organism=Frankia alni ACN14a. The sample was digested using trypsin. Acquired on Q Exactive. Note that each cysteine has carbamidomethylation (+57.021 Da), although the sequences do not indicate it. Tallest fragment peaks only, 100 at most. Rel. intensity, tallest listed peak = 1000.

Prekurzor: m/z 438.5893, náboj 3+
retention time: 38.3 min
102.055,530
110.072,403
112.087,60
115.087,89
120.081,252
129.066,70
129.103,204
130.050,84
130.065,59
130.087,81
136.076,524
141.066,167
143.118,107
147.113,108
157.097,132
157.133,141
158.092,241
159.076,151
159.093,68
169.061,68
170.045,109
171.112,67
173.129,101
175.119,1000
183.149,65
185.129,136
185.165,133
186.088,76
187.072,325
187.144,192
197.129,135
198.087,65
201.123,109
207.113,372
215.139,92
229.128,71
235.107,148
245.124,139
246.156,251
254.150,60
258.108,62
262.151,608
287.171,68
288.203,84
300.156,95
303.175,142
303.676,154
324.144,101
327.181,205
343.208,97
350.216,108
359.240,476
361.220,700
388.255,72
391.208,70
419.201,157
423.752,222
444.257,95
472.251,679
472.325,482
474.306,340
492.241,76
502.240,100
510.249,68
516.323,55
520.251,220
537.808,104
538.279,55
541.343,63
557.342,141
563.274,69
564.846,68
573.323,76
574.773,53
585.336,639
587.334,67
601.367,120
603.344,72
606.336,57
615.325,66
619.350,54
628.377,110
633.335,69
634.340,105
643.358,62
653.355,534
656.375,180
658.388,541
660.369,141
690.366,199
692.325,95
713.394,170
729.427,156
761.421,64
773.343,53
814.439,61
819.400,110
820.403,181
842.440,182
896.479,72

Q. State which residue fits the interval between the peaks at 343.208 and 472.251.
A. Observed 129.043, residue mass 129.043, matched to glutamate (E).

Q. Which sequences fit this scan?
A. RVSELAGEILAR
Probability correct: 0.99

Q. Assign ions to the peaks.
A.
- imm E, 102.06
- imm R-NH3, 112.09
- b2-NH3 2+, 120.08
- y1-NH3, 158.09
- y1, 175.12
- y2-NH3, 229.13
- y2, 246.16
- AGE internal, 258.11
- b3, 343.21
- y3, 359.24
- a4, 444.26
- b4, 472.25
- y4, 472.33
- a5, 557.34
- b5, 585.34
- y5, 601.37
- a6, 628.38
- b6, 656.38
- y6, 658.39
- b7, 713.39
- y7, 729.43
- a8, 814.44
- b8, 842.44
Probable second peptide in the scan: EGIHTIGELVSR/3 at m/z 437.57, with b2 187.07, y2 262.15, b3 300.16, y3 361.22, y4 474.31, y5 603.34, y6 660.37